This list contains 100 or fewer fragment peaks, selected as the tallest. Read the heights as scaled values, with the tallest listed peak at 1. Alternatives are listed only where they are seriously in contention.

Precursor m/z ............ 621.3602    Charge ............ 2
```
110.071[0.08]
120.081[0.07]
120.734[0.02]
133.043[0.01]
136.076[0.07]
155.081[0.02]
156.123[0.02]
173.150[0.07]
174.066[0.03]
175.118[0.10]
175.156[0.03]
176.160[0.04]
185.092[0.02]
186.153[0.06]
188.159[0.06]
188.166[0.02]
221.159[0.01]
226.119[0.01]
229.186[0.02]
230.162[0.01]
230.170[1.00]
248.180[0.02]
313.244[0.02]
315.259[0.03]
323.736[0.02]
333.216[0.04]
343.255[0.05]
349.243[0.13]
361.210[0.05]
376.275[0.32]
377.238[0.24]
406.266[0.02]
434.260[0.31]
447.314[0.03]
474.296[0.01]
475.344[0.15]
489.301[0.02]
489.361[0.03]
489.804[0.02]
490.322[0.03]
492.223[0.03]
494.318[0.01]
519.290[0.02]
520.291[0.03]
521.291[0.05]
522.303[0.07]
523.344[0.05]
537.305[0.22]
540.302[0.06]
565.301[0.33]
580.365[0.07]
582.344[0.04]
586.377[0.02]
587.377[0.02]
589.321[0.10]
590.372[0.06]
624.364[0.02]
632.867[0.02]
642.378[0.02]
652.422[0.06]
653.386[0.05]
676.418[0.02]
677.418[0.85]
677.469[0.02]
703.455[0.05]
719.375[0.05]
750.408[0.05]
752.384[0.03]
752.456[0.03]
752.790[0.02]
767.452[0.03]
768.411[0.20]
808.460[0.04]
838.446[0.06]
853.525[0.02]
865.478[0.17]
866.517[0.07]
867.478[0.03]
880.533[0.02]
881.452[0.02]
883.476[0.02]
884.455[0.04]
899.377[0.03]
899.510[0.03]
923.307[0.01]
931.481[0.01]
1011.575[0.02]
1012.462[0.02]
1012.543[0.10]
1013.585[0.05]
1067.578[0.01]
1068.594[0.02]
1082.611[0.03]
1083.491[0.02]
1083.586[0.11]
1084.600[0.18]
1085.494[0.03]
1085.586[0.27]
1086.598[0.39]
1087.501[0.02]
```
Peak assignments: y(1) +K(+229.16) (376.275), y(2) +F (523.344), y(3) +G (580.365), y(4) +P (677.418), y(5) +M (808.460), y(6) +G (865.478), b(1) +(+229.16)-F (377.238), b(2) +G (434.260), b(3) +M (565.301), b(5) +PG (719.375), a(1) (349.243), a(2) (406.266), a(3) (537.305), imm F (120.081), cleaved tag (230.170)
Top hit: (+229.16)-FGMPGFK(+229.16)
P(correct): 99%
Other contenders: none
Monoisotopic mass: 1240.7044 Da
Precursor error: +1.2 ppm
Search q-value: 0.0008
Source protein: AHNAK nucleoprotein (Ahnak, E9Q616)
Position in protein: 884-890
Protein's organism: Mus musculus
Looks chimeric with: (+229.16)-LFMEMADR, 2+, precursor 621.32. Ions: y(1) (175.118), b(2) (490.322), y(4) (492.223), b(4) (750.408), b(5) (881.452), y(7) (899.377)

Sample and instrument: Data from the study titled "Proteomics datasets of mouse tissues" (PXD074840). The sample originates from Mus musculus. Experimental condition: strain: C57BL/6N; sex: male and female mixed in TMT set. The sample was digested using trypsin. The mass spectrometer used was Orbitrap Exploris 240, with HCD as the fragmentation method.